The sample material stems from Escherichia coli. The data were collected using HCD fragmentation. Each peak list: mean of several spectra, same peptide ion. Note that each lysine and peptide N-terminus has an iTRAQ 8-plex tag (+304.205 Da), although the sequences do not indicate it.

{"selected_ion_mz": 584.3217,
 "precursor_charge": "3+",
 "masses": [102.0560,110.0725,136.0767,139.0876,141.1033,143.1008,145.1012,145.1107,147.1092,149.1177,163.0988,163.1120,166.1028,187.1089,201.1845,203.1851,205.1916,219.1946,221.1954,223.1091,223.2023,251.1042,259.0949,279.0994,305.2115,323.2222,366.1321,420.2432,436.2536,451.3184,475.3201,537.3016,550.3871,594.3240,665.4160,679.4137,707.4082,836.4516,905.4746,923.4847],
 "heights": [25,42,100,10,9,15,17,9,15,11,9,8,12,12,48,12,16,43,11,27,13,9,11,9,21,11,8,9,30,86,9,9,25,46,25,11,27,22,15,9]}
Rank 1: MTGLESYDVK - very strong
Share of listed intensity explained: 59%
Bond coverage: 9 of 9
Order not fixed by the main ion series: none
Peak annotations:
* 102.0560 = immonium E
* 136.0767 = immonium Y
* 223.1091 = internal SY-CO
* 251.1042 = internal SY
* 279.0994 = internal YD
* 305.2115 = intact tag
* 366.1321 = internal SYD
* 436.2536 = b1
* 451.3184 = y1
* 537.3016 = b2
* 550.3871 = y2
* 594.3240 = b3
* 665.4160 = y3
* 679.4137 = a4
* 707.4082 = b4
* 836.4516 = b5
* 905.4746 = b6-H2O
* 923.4847 = b6